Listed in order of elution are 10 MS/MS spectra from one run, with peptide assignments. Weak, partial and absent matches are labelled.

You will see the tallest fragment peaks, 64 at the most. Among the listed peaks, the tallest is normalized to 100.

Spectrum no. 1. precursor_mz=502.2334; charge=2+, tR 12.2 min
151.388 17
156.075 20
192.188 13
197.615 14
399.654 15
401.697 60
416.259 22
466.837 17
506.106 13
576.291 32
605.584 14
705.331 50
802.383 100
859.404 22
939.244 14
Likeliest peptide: GSGPTIEEVD
Confidence in the match: 0.65
Other candidates: none of these (confidence 0.35)
Explained peaks:
705.331 → y6
802.383 → y7
859.404 → y8

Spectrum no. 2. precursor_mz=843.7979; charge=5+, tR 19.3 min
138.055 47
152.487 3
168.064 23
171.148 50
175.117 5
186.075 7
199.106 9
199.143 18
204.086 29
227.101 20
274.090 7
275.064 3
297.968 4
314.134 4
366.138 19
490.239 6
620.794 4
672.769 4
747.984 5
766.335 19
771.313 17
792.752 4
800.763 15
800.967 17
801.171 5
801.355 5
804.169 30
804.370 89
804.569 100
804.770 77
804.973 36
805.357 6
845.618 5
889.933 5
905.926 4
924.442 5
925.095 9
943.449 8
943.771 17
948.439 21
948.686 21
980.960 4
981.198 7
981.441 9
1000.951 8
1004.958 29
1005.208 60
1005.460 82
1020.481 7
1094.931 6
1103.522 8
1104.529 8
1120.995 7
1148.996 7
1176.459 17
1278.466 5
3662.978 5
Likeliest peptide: VVPESQC(cam)QTETKPLAIHPC(cam)GD(cam)KNC(cam)PAHWLAQDWER
Confidence in the match: 0.25
Other candidates: VVPESQC(cam)QTETKPLAIHPC(cam)GDK(cam)NC(cam)PAHWLAQDWER (confidence 0.05); none of these (confidence 0.70)
Explained peaks, taking the likeliest candidate:
171.148 → a2
175.117 → y1
199.143 → b2
314.134 → internal-PES
490.239 → y3
620.794 → y9²⁺
766.335 → y18³⁺
804.169 → y33⁵⁺
804.370 → y33⁵⁺ iso1
804.569 → y33⁵⁺ iso2
804.770 → y33⁵⁺ iso3
905.926 → y14²⁺
943.449 → y23³⁺
1103.522 → y8
1104.529 → y8 iso1
1148.996 → y18²⁺

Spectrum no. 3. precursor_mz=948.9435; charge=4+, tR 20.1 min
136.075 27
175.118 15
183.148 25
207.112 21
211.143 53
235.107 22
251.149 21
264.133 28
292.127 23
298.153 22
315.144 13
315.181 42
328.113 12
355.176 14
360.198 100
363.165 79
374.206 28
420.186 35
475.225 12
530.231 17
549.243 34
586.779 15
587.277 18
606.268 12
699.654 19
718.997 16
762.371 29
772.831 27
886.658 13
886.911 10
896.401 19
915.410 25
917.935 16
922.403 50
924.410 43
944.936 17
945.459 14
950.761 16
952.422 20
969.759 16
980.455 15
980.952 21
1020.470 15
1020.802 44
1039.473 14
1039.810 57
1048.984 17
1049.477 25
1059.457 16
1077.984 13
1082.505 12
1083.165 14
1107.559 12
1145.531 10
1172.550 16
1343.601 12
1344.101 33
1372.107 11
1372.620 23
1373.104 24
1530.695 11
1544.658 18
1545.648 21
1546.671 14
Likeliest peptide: (cam)-AYQWKPLYPDDYVHISSKPC(cam)DLHC(cam)STVDGQR
Confidence in the match: 0.55
Other candidates: AYQWK(cam)PLYPDDYVHISSKPC(cam)DLHC(cam)STVDGQR (confidence 0.15); none of these (confidence 0.30)
Explained peaks, taking the likeliest candidate:
136.075 → imm. Y
175.118 → y1
264.133 → a2
292.127 → b2
328.113 → internal-PDD
360.198 → y3
374.206 → internal-PLY
420.186 → b3
475.225 → y4
530.231 → y9²⁺
586.779 → y10²⁺
587.277 → y10²⁺ iso1
606.268 → b4
699.654 → y18³⁺
762.371 → y7
772.831 → y13²⁺
915.410 → y16-NH3²⁺
922.403 → y8
980.455 → y17²⁺
980.952 → y17²⁺ iso1
1020.470 → y26³⁺
1020.802 → y26³⁺ iso1
1048.984 → y18²⁺
1049.477 → y18²⁺ iso1
1059.457 → y9
1107.559 → b8
1172.550 → y10
1343.601 → y23²⁺
1344.101 → y23²⁺ iso1
1544.658 → y13
1545.648 → y13 iso1

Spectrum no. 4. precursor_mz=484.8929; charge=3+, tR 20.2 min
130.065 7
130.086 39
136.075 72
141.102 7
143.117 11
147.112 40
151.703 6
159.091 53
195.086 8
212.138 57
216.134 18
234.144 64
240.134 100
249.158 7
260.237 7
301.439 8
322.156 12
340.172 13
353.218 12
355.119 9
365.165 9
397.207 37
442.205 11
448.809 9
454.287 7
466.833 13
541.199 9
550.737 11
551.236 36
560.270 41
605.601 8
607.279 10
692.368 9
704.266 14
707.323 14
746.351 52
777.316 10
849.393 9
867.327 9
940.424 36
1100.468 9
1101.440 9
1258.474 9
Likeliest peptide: (+26)-VNLC(cam)GHWYYSK
Confidence in the match: 0.90
Other candidates: none found
Calculated monoisotopic mass: 1451.6656 Da
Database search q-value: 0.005
Protein's organism: Mus musculus
Explained peaks:
130.086 → y1-NH3
136.075 → imm. Y
147.112 → y1
159.091 → imm. W
195.086 → internal-GH
212.138 → a2
216.134 → y2-H2O
234.144 → y2
240.134 → b2
353.218 → b3
355.119 → internal-C(cam)GH
365.165 → y5-NH3²⁺
397.207 → y3
442.205 → y6²⁺
541.199 → internal-C(cam)GHW
550.737 → y8²⁺
560.270 → y4
607.279 → y9²⁺
707.323 → b6
746.351 → y5
940.424 → y7
1100.468 → y8

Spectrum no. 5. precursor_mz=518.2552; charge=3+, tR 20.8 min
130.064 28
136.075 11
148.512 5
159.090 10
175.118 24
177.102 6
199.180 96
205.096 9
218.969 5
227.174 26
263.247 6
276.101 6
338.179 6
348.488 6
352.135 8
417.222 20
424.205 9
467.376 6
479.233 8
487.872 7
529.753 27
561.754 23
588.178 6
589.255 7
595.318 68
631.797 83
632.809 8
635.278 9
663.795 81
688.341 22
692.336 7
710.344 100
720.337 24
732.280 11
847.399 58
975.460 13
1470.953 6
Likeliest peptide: LLGFM(ox)QHN(deam)GSLYR
Confidence in the match: 0.99
Other candidates: none found
Molecular formula: C69H105N19O20S
Calculated monoisotopic mass: 1551.7504 Da
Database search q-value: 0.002
Protein's organism: Mus musculus
Explained peaks:
136.075 → imm. Y
175.118 → y1
177.102 → internal-GF-CO
199.180 → a2
205.096 → internal-GF
227.174 → b2
276.101 → internal-M(ox)Q
338.179 → y2
424.205 → y7²⁺
479.233 → y8-H2O²⁺
529.753 → y9-CH4SO²⁺
561.754 → y9²⁺
595.318 → y5
631.797 → y11-CH4SO²⁺
663.795 → y11²⁺
688.341 → b6-H2O
692.336 → y6-H2O
710.344 → y6
720.337 → y12²⁺
847.399 → y7
975.460 → y8

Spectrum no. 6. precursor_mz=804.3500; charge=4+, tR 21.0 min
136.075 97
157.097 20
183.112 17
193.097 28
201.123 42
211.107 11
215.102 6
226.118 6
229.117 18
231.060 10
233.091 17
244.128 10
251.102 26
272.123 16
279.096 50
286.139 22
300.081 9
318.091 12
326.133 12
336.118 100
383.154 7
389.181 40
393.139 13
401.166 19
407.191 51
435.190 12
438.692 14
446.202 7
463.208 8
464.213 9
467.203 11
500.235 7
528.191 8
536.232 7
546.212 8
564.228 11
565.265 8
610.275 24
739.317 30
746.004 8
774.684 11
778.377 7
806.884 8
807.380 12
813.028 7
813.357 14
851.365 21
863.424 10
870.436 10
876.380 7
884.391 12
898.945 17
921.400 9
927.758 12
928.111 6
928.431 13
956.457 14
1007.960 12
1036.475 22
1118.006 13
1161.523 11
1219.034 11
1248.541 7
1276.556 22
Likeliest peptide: YDGVEVDDSYC(cam)DALTRPEPVH(cam)EFC(cam)AGR
Confidence in the match: 0.55
Other candidates: YDGVEVDDSYC(cam)DALTRPE(cam)PVHEFC(cam)AGR (confidence 0.10); none of these (confidence 0.35)
Explained peaks, taking the likeliest candidate:
136.075 → imm. Y
157.097 → internal-GV
201.123 → internal-VE-CO
211.107 → internal-VE-H2O
215.102 → internal-VD
229.117 → internal-VE
231.060 → internal-DD
251.102 → a2
272.123 → internal-DGV
279.096 → b2
286.139 → internal-GVE
300.081 → internal-DDS-H2O
318.091 → internal-DDS
336.118 → b3
401.166 → internal-DGVE
407.191 → a4
435.190 → b4
463.208 → y4
467.203 → y7²⁺
536.232 → a5
564.228 → b5
565.265 → y9²⁺
610.275 → y5
739.317 → y6
774.684 → y19³⁺
806.884 → y13²⁺
807.380 → y13²⁺ iso1
813.028 → y20³⁺
813.357 → y20³⁺ iso1
851.365 → y21³⁺
863.424 → y14²⁺
884.391 → y22³⁺
898.945 → y15²⁺
956.457 → y16²⁺
1036.475 → y17²⁺
1118.006 → y18²⁺
1161.523 → y19²⁺
1219.034 → y20²⁺
1276.556 → y21²⁺

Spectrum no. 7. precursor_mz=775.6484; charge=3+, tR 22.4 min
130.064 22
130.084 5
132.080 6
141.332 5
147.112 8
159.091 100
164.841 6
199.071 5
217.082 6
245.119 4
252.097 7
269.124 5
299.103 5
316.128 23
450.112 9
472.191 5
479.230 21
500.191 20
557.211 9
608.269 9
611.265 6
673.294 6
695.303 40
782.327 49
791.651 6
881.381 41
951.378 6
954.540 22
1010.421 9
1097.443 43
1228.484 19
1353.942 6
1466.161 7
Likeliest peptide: (cam)-NPAC(cam)GPQWEMSEWSEC(cam)TAK
Confidence in the match: 0.70
Other candidates: none of these (confidence 0.30)
Explained peaks:
130.084 → y1-NH3
147.112 → y1
159.091 → imm. W
199.071 → internal-SE-H2O
217.082 → internal-SE
252.097 → b2-NH3
269.124 → b2
316.128 → internal-WE
479.230 → y4
500.191 → b4
557.211 → b5
608.269 → y5
695.303 → y6
782.327 → b7
881.381 → y7
951.378 → b8-NH3
1010.421 → y8
1097.443 → b9
1228.484 → b10

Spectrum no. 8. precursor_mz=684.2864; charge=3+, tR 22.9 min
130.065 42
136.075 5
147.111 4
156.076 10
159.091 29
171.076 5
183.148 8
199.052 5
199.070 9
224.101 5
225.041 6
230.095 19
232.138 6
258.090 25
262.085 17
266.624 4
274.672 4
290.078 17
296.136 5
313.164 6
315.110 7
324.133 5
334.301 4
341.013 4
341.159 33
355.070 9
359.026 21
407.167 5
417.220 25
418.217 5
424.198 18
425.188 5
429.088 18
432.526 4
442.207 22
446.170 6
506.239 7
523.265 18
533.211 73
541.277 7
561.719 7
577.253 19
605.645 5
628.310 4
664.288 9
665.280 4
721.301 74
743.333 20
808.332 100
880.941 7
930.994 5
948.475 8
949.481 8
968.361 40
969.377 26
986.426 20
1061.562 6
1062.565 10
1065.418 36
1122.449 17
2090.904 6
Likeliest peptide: (+26)-QWTVSDWGPC(cam)SGSC(cam)GQGR
Confidence in the match: 0.90
Other candidates: none found
Calculated monoisotopic mass: 2049.8421 Da
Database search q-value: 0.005
Protein's organism: Mus musculus
Explained peaks:
159.091 → imm. W
230.095 → internal-PC(cam)-CO
232.138 → y2
258.090 → internal-PC(cam)
313.164 → a2
315.110 → internal-GPC(cam)
324.133 → b2-NH3
341.159 → b2
417.220 → y4
424.198 → b3-H2O
425.188 → b3-NH3
442.207 → b3
523.265 → b4-H2O
533.211 → y10²⁺
541.277 → b4
561.719 → y11²⁺
577.253 → y5
628.310 → b5
664.288 → y6
721.301 → y7
743.333 → b6
808.332 → y8
968.361 → y9
986.426 → b8
1065.418 → y10
1122.449 → y11

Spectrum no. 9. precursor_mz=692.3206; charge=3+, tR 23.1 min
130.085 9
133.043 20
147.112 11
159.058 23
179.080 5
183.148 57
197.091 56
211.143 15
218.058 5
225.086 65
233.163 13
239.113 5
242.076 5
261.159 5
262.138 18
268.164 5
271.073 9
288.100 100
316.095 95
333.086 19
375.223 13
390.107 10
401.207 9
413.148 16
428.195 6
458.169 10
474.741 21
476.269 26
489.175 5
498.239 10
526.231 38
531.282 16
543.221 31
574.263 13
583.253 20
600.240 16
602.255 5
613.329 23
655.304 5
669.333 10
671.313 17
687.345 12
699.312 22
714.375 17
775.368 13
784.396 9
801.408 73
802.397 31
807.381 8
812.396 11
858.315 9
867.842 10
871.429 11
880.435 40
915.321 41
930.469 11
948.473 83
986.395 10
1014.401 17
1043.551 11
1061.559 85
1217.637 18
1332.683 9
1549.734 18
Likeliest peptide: (+26)-C(cam)EPIGC(cam)DGVLFSTHTLDK
Confidence in the match: 0.90
Other candidates: none found
Calculated monoisotopic mass: 2073.9500 Da
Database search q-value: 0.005
Protein's organism: Mus musculus
Explained peaks:
130.085 → y1-NH3
133.043 → imm. C(cam)
147.112 → y1
159.058 → a1
183.148 → internal-PI-CO
211.143 → internal-PI
218.058 → internal-GC(cam)
233.163 → internal-LF-CO
239.113 → internal-TH
261.159 → internal-LF
262.138 → y2
268.164 → internal-PIG
288.100 → a2
316.095 → b2
333.086 → internal-GC(cam)D
375.223 → y3
390.107 → internal-GC(cam)DG
401.207 → y7²⁺
413.148 → b3
428.195 → internal-PIGC(cam)
474.741 → y8²⁺
476.269 → y4
498.239 → a4
526.231 → b4
531.282 → y9²⁺
543.221 → internal-PIGC(cam)D
583.253 → b5
600.240 → internal-PIGC(cam)DG
613.329 → y5
714.375 → y6
775.368 → y14²⁺
801.408 → y7
858.315 → b7
871.429 → y16-H2O²⁺
880.435 → y16²⁺
915.321 → b8
930.469 → y8-H2O
948.473 → y8
1014.401 → b9
1043.551 → y9-H2O
1061.559 → y9
1217.637 → y11
1332.683 → y12
1549.734 → y14

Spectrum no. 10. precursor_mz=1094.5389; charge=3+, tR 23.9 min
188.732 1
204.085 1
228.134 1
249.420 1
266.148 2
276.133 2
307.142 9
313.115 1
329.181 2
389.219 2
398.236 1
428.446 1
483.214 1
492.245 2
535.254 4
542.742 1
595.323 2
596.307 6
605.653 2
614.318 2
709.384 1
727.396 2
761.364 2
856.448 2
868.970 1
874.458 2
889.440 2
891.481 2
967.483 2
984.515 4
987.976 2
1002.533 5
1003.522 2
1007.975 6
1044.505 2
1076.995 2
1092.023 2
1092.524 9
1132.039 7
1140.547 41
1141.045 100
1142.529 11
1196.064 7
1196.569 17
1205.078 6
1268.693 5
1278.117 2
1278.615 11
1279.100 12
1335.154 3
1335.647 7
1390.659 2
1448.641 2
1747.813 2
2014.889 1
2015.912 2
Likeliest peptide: LGLNSQ(deam)LFQPPAPEVELGPSRGQESNEVC(cam)K
Confidence in the match: 0.60
Other candidates: LGLN(deam)SQLFQPPAPEVELGPSRGQESNEVC(cam)K (confidence 0.20); LGLNSQLFQ(deam)PPAPEVELGPSRGQESNEVC(cam)K (confidence 0.05); none of these (confidence 0.15)
Protein's organism: Mus musculus
Explained peaks, taking the likeliest candidate:
266.148 → internal-PPA
307.142 → y2
389.219 → internal-LFQ
398.236 → b4
492.245 → internal-PPAPE
535.254 → y4
596.307 → b6-H2O
614.318 → b6
709.384 → b7-H2O
727.396 → b7
856.448 → b8-H2O
874.458 → b8
984.515 → b9-H2O
1002.533 → b9
1007.975 → y18²⁺
1092.023 → y20²⁺
1132.039 → y21-NH3²⁺
1140.547 → y21²⁺
1141.045 → y21²⁺ iso1
1196.064 → y22-NH3²⁺
1196.569 → y22-NH3²⁺ iso1
1278.117 → y23²⁺
1390.659 → y12

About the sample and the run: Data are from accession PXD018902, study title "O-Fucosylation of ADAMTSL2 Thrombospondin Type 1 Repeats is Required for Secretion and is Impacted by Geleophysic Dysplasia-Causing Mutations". The sample was prepared from Mus musculus. Sample conditions: strain: HEK293T (expression host); material: purified recombinant ADAMTSL2-Myc-6xHis protein. For digestion, trypsin was used. Fragment spectra were generated by HCD and measured on Q Exactive.